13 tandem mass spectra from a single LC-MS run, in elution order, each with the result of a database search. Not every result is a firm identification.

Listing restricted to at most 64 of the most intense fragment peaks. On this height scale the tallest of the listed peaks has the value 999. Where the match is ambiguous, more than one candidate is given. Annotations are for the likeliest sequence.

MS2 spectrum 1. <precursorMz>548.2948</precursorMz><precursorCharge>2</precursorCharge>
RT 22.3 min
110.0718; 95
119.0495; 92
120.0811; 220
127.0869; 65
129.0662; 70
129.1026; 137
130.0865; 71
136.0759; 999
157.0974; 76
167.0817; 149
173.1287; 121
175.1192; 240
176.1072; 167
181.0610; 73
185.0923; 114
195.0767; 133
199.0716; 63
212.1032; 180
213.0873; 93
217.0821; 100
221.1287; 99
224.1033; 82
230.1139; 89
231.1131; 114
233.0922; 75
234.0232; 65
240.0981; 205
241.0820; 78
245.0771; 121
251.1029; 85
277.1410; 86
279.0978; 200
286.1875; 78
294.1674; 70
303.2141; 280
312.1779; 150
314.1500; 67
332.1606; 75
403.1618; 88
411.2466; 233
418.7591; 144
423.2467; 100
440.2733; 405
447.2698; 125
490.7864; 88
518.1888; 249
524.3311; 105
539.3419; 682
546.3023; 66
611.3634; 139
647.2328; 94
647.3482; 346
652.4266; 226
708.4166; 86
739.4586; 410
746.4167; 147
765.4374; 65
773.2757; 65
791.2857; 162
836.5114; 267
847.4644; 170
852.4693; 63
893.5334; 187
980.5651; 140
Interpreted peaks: [(175.12, "y1"), (303.21, "y2"), (647.35, "y6"), (746.42, "y7"), (847.46, "y8"), (286.19, "y2-17"), (231.11, "b2-18"), (332.16, "b3-18"), (221.13, "a2"), (120.08, "imm F")]
Best candidate: FTTVGSAEKR (confidence 0.99)
PTMs: none
Calculated mass: 1094.5720 Da
Precursor mass error: +2.8 ppm
Organism: Mus musculus

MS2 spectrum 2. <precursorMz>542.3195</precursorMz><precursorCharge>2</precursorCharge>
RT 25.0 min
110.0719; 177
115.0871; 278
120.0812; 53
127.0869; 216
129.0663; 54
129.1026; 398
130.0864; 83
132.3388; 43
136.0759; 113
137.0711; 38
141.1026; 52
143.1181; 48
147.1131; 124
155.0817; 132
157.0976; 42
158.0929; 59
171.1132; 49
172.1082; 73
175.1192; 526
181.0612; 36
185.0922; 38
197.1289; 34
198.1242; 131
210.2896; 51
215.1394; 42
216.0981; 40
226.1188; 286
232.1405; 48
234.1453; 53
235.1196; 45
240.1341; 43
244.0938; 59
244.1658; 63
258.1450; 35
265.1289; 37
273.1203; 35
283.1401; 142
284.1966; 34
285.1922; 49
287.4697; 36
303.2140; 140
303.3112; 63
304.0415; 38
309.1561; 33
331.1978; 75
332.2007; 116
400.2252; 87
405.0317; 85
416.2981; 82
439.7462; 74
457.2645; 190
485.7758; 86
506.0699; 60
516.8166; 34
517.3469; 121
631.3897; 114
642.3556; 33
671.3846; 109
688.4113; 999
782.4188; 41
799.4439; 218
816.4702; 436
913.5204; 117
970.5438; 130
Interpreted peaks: [(175.12, "y1"), (303.21, "y2"), (416.30, "y3"), (517.35, "y4"), (631.39, "y5"), (688.41, "y6"), (816.47, "y7"), (913.52, "y8"), (457.26, "y8(2+)"), (970.54, "y9"), (485.78, "y9(2+)"), (171.11, "b2"), (158.09, "y1-17"), (671.38, "y6-17"), (799.44, "y7-17"), (400.23, "y7-17(2+)"), (143.12, "a2"), (127.09, "internal-GP-28"), (155.08, "internal-GP"), (197.13, "internal-TI-18"), (198.12, "internal-PQ-28"), (215.14, "internal-TI"), (216.10, "internal-NT"), (226.12, "internal-PQ"), (273.12, "internal-GNT"), (283.14, "internal-GPQ")]
Best candidate: LGPQGNTIKR (confidence 0.99)
PTMs: none
Calculated mass: 1082.6196 Da
Precursor mass error: +4.4 ppm
Organism: Mus musculus

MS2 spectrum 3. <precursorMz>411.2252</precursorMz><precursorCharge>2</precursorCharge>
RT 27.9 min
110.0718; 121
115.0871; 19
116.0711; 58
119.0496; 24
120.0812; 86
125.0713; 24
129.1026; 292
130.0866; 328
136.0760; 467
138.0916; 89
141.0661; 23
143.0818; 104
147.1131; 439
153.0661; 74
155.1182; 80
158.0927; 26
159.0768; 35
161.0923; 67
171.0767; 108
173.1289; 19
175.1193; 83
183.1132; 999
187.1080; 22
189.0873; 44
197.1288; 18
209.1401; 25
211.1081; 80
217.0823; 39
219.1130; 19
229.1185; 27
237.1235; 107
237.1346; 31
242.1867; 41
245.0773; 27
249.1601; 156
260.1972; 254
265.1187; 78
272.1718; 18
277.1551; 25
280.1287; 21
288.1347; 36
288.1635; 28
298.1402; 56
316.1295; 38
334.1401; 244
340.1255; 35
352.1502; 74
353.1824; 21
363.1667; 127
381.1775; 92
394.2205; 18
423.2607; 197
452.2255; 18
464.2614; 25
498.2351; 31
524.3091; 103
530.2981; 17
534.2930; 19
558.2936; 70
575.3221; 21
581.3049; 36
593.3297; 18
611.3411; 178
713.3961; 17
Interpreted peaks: [(147.11, "y1"), (260.20, "y2"), (423.26, "y3"), (524.31, "y4"), (611.34, "y5"), (211.11, "b2"), (298.14, "b3"), (129.10, "y1-18"), (130.09, "y1-17"), (242.19, "y2-18"), (593.33, "y5-18"), (280.13, "b3-18"), (381.18, "b4-18"), (183.11, "a2"), (161.09, "internal-ST-28"), (171.08, "internal-ST-18"), (187.11, "internal-VS"), (189.09, "internal-ST"), (237.12, "internal-TY-28"), (249.16, "internal-YI-28"), (265.12, "internal-TY"), (277.16, "internal-YI"), (334.14, "internal-STY-18"), (352.15, "internal-STY"), (136.08, "imm Y")]
Best candidate: E[Dehydrated]VSTYIK (confidence 0.45); else EVS[Dehydrated]TYIK (confidence 0.40)
The doubt is over which residue is modified.
Organism: Mus musculus

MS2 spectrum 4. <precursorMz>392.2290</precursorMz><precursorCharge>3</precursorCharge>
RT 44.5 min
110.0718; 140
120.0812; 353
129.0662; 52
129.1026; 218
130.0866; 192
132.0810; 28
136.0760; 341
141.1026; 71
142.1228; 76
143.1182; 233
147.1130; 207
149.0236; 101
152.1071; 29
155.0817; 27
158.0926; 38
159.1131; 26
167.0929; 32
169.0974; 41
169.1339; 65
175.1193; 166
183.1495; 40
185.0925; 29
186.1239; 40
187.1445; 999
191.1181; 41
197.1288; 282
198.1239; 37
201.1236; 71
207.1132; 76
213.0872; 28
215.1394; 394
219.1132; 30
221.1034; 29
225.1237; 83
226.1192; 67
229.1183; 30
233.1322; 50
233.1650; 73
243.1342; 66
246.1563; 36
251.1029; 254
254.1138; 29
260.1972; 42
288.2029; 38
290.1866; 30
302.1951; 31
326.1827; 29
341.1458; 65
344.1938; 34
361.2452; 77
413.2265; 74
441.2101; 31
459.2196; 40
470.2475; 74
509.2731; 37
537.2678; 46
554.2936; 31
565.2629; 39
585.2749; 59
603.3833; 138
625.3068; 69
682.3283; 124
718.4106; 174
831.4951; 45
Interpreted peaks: [(147.11, "y1"), (260.20, "y2"), (361.25, "y3"), (603.38, "y5"), (302.20, "y5(2+)"), (718.41, "y6"), (831.50, "y7"), (215.14, "b2"), (129.10, "y1-18"), (130.09, "y1-17"), (197.13, "b2-18"), (187.14, "a2"), (326.18, "internal-GK[Carbamidomethyl]T-18"), (344.19, "internal-GK[Carbamidomethyl]T"), (459.22, "internal-DGK[Carbamidomethyl]T")]
Best candidate: TIELDGK[Carbamidomethyl]TIK (confidence 0.75)

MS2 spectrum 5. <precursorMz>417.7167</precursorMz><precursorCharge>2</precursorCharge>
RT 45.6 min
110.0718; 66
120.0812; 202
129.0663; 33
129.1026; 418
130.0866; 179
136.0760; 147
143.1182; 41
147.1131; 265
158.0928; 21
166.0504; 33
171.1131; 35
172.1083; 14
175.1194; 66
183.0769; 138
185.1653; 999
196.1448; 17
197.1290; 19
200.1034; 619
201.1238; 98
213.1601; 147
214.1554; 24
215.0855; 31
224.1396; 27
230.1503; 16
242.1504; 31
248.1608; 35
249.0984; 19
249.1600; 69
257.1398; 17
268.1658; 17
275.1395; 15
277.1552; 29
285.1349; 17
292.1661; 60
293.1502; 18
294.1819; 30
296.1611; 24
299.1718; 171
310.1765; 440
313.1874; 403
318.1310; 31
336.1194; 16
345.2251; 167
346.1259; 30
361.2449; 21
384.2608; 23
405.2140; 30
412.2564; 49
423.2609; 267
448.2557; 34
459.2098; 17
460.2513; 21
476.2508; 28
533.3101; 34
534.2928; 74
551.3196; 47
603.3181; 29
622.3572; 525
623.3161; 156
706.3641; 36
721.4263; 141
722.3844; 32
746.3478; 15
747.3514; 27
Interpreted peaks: [(147.11, "y1"), (248.16, "y2"), (361.24, "y3"), (706.36, "y6"), (129.07, "b2"), (129.10, "y1-18"), (130.09, "y1-17"), (230.15, "y2-18")]
Best candidate: GAMT[Dehydrated]MLTK (confidence 0.35)

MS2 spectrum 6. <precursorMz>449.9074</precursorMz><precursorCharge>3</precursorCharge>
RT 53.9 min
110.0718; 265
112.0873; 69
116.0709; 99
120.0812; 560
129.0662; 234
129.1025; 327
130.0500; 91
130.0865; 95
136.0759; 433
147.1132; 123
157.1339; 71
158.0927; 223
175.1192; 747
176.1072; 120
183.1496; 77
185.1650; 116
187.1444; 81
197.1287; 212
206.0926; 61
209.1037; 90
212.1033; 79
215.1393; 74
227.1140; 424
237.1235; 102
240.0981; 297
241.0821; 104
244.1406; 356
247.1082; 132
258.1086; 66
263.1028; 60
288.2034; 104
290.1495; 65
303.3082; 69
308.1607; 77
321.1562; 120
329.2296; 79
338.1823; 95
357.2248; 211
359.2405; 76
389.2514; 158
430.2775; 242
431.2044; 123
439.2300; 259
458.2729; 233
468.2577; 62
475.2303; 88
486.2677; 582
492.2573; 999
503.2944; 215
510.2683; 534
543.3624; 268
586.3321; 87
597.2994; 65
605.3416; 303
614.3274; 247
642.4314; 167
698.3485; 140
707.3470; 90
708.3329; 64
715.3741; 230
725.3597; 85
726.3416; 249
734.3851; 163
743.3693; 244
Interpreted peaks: no assignments
Best candidate: unidentified

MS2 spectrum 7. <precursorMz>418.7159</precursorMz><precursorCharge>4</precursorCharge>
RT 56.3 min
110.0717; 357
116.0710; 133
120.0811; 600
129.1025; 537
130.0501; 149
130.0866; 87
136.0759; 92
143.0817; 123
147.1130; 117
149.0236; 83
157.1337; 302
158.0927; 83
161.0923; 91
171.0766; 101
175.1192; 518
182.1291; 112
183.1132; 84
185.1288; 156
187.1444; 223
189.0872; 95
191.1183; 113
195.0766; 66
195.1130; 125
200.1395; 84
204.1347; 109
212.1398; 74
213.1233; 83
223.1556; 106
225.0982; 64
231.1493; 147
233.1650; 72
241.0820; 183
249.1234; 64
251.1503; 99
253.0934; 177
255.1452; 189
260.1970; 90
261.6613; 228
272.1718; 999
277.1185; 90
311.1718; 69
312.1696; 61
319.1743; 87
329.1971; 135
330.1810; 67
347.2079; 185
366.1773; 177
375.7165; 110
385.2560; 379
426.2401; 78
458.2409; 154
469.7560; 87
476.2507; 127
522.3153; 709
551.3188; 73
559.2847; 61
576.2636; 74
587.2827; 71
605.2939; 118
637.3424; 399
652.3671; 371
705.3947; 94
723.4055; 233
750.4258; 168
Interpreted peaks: [(175.12, "y1"), (272.17, "y2"), (385.26, "y3"), (522.32, "y4"), (261.66, "y4(2+)"), (637.34, "y5"), (319.17, "y5(2+)"), (750.43, "y6"), (375.72, "y6(2+)"), (426.24, "y7(2+)"), (469.76, "y8(2+)"), (200.14, "b2"), (347.21, "b3"), (476.25, "b4"), (605.29, "b5"), (158.09, "y1-17"), (255.15, "y2-17"), (182.13, "b2-18"), (183.11, "b2-17"), (329.20, "b3-18"), (330.18, "b3-17"), (458.24, "b4-18"), (587.28, "b5-18"), (161.09, "internal-ST-28"), (171.08, "internal-ST-18"), (189.09, "internal-ST"), (223.16, "internal-HI-28"), (225.10, "internal-N[Deamidated]H-28"), (249.12, "internal-FE-28"), (251.15, "internal-HI"), (253.09, "internal-N[Deamidated]H"), (277.12, "internal-FE"), (366.18, "internal-LN[Deamidated]H"), (110.07, "imm H"), (120.08, "imm F")]
Best candidate: KAFEEESTLN[Deamidated]HIPR (confidence 0.99)
PTMs: deamidation on N10
Calculated mass: 1670.8264 Da
Precursor mass error: +4.8 ppm
Organism: Mus musculus

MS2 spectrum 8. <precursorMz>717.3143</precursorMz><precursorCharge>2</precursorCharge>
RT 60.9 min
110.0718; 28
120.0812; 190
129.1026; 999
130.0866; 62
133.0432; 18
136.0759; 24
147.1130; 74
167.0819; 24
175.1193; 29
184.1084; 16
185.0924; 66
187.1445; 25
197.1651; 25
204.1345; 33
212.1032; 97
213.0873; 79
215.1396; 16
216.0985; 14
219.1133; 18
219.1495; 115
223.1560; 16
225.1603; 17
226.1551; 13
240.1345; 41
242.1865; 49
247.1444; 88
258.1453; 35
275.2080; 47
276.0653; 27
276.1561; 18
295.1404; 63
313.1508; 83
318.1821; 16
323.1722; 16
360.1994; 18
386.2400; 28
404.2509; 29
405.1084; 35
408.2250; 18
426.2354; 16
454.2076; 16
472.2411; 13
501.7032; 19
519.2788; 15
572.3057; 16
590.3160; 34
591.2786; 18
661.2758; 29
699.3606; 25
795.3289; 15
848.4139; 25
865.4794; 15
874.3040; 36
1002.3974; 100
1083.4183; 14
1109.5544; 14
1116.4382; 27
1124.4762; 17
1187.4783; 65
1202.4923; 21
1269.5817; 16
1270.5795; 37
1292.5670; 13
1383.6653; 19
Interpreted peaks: [(147.11, "y1"), (204.13, "y2"), (408.23, "y4"), (1002.40, "y9"), (501.70, "y9(2+)"), (1116.44, "y10"), (1187.48, "y11"), (247.14, "b2"), (318.18, "b3"), (795.33, "b7"), (1083.42, "b10"), (129.10, "y1-18"), (130.09, "y1-17"), (219.15, "a2"), (120.08, "imm F"), (133.04, "imm C(cam)")]
Best candidate: VFANPEDC[Carbamidomethyl]AGFGK with a sodium ion in place of a proton (+21.982 Da) (unlocalised) (confidence 0.90)
Organism: Mus musculus

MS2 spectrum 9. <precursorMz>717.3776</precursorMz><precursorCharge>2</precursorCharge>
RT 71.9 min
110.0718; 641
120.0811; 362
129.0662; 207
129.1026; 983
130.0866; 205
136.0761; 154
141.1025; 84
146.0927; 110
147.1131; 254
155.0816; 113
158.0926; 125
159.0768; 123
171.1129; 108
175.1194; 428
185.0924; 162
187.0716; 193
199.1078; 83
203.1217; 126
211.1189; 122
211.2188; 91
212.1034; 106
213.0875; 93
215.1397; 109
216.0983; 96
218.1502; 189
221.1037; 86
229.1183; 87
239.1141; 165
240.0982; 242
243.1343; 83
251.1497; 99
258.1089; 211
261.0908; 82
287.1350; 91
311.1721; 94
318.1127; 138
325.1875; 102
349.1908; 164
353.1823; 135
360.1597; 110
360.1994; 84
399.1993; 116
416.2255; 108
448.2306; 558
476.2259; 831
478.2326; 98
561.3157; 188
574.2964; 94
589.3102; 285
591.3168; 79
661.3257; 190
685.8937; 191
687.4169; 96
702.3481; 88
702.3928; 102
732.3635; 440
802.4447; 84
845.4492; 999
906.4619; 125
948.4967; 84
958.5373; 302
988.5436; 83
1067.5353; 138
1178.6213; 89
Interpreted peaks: [(175.12, "y1"), (416.23, "y4"), (574.30, "y6"), (661.33, "y7"), (732.36, "y8"), (845.45, "y9"), (958.54, "y10"), (476.23, "b4"), (589.31, "b5"), (702.39, "b6"), (158.09, "y1-17"), (399.20, "y4-17"), (311.17, "a3"), (448.23, "a4"), (561.32, "a5"), (110.07, "imm H")]
Best candidate: QVQ[Ammonia-loss]HILASASPSGR (confidence 0.50); else Q[Ammonia-loss]VQHILASASPSGR (confidence 0.20)
The doubt is over which residue is modified.

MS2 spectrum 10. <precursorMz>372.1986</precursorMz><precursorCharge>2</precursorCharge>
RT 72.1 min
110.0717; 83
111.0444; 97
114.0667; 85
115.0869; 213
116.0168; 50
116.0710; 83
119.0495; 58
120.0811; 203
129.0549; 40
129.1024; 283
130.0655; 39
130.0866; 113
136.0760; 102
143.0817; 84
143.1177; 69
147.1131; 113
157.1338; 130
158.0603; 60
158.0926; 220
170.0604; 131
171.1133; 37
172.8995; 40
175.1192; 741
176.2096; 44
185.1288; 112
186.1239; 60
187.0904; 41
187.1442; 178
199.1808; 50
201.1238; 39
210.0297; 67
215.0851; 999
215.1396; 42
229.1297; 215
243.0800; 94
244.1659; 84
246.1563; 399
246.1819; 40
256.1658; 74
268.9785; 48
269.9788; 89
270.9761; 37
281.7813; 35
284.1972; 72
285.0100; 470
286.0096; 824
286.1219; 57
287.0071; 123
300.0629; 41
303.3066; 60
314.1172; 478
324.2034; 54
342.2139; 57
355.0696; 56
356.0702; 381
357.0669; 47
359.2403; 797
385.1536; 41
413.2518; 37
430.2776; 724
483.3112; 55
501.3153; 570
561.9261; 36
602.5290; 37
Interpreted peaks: [(175.12, "y1"), (246.16, "y2"), (359.24, "y3"), (430.28, "y4"), (501.32, "y5"), (243.08, "b2"), (314.12, "b3"), (385.15, "b4"), (158.09, "y1-17"), (229.13, "y2-17"), (342.21, "y3-17"), (413.25, "y4-17"), (116.02, "a1"), (215.09, "a2"), (286.12, "a3"), (115.09, "internal-AA-28"), (143.08, "internal-AA"), (143.12, "internal-VA-28"), (157.13, "internal-AL-28"), (171.11, "internal-VA"), (185.13, "internal-AL"), (256.17, "internal-AAL")]
Best candidate: C[Pyro-carbamidomethyl]VAALAR (confidence 0.75)

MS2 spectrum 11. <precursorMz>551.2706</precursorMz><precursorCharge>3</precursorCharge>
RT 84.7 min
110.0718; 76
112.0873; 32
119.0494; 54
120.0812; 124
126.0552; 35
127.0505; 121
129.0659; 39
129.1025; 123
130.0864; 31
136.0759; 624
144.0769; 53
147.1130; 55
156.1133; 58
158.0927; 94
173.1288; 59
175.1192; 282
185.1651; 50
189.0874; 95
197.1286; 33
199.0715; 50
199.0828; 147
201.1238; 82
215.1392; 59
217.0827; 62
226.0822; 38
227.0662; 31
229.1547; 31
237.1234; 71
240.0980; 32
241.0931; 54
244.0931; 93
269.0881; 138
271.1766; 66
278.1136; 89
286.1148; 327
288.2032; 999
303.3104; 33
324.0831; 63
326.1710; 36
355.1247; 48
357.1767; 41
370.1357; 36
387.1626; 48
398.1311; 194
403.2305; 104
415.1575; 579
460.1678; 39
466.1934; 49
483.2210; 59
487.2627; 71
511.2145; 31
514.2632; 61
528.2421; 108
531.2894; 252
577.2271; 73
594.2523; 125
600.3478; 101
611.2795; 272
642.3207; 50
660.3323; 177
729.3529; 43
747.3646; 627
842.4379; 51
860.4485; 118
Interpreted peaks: [(175.12, "y1"), (288.20, "y2"), (403.23, "y3"), (531.29, "y4"), (660.33, "y5"), (747.36, "y6"), (860.45, "y7"), (286.11, "b2"), (415.16, "b3"), (528.24, "b4"), (158.09, "y1-17"), (271.18, "y2-17"), (514.26, "y4-17"), (642.32, "y5-18"), (729.35, "y6-18"), (842.44, "y7-18"), (269.09, "b2-17"), (398.13, "b3-17"), (511.21, "b4-17"), (611.28, "b5-18"), (144.08, "a1"), (387.16, "a3"), (173.13, "internal-LS-28"), (189.09, "internal-SE-28"), (197.13, "internal-IT-18"), (199.07, "internal-SE-18"), (201.12, "internal-LS"), (215.14, "internal-IT"), (217.08, "internal-SE"), (226.08, "internal-NE-18"), (244.09, "internal-NE"), (357.18, "internal-NEI"), (460.17, "internal-SEQD"), (112.09, "imm R-17"), (136.08, "imm Y")]
Best candidate: [Carbamidomethyl]-NNEITYLSEQDLR (confidence 0.70)

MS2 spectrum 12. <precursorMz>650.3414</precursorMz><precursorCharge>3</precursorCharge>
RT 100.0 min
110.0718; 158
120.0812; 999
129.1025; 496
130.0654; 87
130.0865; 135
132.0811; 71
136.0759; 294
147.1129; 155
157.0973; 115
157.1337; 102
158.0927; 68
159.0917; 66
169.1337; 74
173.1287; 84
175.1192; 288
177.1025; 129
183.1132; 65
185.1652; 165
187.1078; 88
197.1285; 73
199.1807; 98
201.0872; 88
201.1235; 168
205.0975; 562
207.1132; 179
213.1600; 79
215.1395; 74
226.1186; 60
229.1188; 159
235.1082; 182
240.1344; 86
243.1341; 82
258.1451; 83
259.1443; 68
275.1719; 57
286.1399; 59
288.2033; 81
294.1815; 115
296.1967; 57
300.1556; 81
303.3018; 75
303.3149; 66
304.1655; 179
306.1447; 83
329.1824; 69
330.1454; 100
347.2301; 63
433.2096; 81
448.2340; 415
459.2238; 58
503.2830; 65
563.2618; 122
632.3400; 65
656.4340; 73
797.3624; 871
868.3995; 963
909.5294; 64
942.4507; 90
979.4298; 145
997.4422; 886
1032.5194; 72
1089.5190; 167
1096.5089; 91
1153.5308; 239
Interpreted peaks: [(147.11, "y1"), (275.17, "y2"), (503.28, "y4"), (1032.52, "y9"), (235.11, "b2"), (306.14, "b3"), (129.10, "y1-18"), (130.09, "y1-17"), (258.15, "y2-17"), (207.11, "a2"), (136.08, "imm Y")]
Best candidate: YAAIDPSVVSAEELEVQK via the M+1 peak (confidence 0.80)

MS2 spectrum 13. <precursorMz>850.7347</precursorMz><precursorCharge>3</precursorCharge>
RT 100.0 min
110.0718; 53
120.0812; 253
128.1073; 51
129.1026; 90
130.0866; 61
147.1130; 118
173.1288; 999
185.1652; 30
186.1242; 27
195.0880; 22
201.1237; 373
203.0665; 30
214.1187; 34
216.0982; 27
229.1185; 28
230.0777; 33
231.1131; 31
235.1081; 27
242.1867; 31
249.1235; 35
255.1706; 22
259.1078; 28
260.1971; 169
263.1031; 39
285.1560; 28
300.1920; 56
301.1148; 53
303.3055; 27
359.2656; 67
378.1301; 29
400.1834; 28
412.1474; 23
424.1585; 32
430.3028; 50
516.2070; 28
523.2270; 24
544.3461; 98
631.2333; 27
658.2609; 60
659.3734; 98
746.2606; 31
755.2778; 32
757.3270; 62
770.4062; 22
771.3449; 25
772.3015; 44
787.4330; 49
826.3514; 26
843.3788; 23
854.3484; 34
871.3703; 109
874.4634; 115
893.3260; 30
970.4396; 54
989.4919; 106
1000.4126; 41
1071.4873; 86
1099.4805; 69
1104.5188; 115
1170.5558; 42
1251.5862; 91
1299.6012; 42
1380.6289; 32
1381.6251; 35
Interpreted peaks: [(147.11, "y1"), (260.20, "y2"), (359.27, "y3"), (430.30, "y4"), (544.35, "y5"), (659.37, "y6"), (787.43, "y7"), (874.46, "y8"), (989.49, "y9"), (1104.52, "y10"), (1251.59, "y11"), (1380.63, "y12"), (201.12, "b2"), (300.19, "b3"), (1071.49, "b10"), (1170.56, "b11"), (1299.60, "b12"), (129.10, "y1-18"), (130.09, "y1-17"), (242.19, "y2-18"), (770.41, "y7-17"), (173.13, "a2"), (186.12, "internal-VN-28"), (195.09, "internal-GH"), (203.07, "internal-DS"), (214.12, "internal-VN"), (216.10, "internal-SQ"), (229.12, "internal-VE"), (230.08, "internal-NN[Deamidated]"), (235.11, "internal-SF"), (263.10, "internal-FD"), (285.16, "internal-NAV"), (301.11, "internal-DNA"), (378.13, "internal-FDD"), (400.18, "internal-DNAV"), (424.16, "internal-NN[Deamidated]GH"), (110.07, "imm H"), (120.08, "imm F"), (1381.63, "y12 M+1")]
Best candidate: SIVNN[Deamidated]GHSFNVEFDDSQDNAVLK (confidence 0.70); else SIVNNGHSFN[Deamidated]VEFDDSQDNAVLK (confidence 0.15); else SIVN[Deamidated]NGHSFNVEFDDSQDNAVLK (confidence 0.15)
The doubt is over which residue is modified.

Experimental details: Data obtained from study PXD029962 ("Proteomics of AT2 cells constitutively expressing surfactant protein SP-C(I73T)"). Taxon: Mus musculus. AT2 cells isolated, proteins extracted by MPLEx, reduced, alkylated, trypsin digested, C18 desalted; nanoLC (70 cm C18) on Q Exactive HF-X, data-dependent HCD, label-free. The proteins underwent trypsin digestion. Precursor fragmentation: HCD.